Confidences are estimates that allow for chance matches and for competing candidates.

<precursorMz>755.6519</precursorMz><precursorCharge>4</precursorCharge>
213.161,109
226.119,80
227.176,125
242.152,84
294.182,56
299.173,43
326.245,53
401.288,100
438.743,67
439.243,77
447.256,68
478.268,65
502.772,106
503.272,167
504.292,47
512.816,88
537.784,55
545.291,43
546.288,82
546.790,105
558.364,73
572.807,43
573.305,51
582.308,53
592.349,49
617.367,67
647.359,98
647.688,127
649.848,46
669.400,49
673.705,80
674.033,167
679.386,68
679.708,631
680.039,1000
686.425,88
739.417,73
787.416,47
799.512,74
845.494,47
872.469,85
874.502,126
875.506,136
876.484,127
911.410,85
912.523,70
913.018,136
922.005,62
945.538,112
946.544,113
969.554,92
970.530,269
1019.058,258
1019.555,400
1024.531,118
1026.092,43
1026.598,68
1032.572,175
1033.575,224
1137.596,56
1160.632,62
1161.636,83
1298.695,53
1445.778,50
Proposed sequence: FLDKDEYIIQVWTTGADPQIQGLLQK
Confidence: 0.60
Next best: -
Fragment matches:
213.161,109 = ?
226.119,80 = ?
227.176,125 = ?
242.152,84 = ?
294.182,56 = ?
299.173,43 = ?
326.245,53 = ?
401.288,100 = ?
438.743,67 = ?
439.243,77 = ?
447.256,68 = ?
478.268,65 = ?
502.772,106 = ?
503.272,167 = ?
504.292,47 = b4
512.816,88 = y9^2
537.784,55 = ?
545.291,43 = ?
546.288,82 = ?
546.790,105 = ?
558.364,73 = y5
572.807,43 = ?
573.305,51 = ?
582.308,53 = ?
592.349,49 = ?
617.367,67 = ?
647.359,98 = ?
647.688,127 = ?
649.848,46 = ?
669.400,49 = y6-NH3
673.705,80 = ?
674.033,167 = ?
679.386,68 = ?
679.708,631 = ?
680.039,1000 = ?
686.425,88 = y6
739.417,73 = ?
787.416,47 = ?
799.512,74 = y7
845.494,47 = ?
872.469,85 = ?
874.502,126 = ?
875.506,136 = ?
876.484,127 = ?
911.410,85 = b7
912.523,70 = ?
913.018,136 = ?
922.005,62 = ?
945.538,112 = ?
946.544,113 = ?
969.554,92 = ?
970.530,269 = ?
1019.058,258 = ?
1019.555,400 = ?
1024.531,118 = ?
1026.092,43 = ?
1026.598,68 = ?
1032.572,175 = ?
1033.575,224 = ?
1137.596,56 = b9
1160.632,62 = ?
1161.636,83 = ?
1298.695,53 = ?
1445.778,50 = ?

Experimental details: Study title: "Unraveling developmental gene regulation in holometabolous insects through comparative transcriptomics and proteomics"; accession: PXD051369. Sample from Bombyx mori. Conditions of this sample: material: whole animal; time: pupa, day 3 post-pupation; stage: pupa. The digesting enzyme was trypsin. Instrument: Orbitrap Exploris 480 (fragmentation by HCD).